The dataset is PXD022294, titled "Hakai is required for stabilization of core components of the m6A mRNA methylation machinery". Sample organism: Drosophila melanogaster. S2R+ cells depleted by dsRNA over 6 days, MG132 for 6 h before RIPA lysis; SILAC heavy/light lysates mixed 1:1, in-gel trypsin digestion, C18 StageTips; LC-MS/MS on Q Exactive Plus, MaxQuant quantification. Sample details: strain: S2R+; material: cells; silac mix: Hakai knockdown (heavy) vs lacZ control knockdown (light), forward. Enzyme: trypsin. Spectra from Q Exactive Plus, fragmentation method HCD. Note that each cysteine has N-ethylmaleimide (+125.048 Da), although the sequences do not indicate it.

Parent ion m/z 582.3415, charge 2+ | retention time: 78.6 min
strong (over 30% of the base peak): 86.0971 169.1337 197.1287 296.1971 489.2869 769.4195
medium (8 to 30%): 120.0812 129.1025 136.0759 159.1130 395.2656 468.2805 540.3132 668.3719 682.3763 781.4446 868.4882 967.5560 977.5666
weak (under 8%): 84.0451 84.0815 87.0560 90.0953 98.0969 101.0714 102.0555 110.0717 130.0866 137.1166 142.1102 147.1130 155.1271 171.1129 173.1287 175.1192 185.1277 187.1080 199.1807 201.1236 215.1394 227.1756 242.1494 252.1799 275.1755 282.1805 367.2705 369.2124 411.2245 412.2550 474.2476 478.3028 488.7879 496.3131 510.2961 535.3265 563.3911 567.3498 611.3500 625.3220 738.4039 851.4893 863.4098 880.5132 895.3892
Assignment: SVPVVDVVSPR[Label:13C(6)15N(4)]
Estimated confidence: very likely, 90%
Monoisotopic mass: 1162.6585 Da
Precursor error: +8.5 ppm
Matched intensity: 35%
Source protein: RNA polymerase II-associated protein 3 (spag, Q86PC1)
Location: 249-259
Observed mass: 1162.668 Da
Annotation: y_9++ = 489.29, VPV internal = 296.20, y_7 = 781.44, a_2 = 159.11, y_6 = 682.38, y_9 = 977.57, VPVV internal = 395.27, y_4 = 468.28, b_2 = 187.11, y_5 = 567.35, y_3 = 369.21, y_8 = 880.51, PVVD internal = 411.22, y_1 = 185.13, y_5-H2O++ = 275.18, PVVDV internal = 510.30, y_2 = 282.18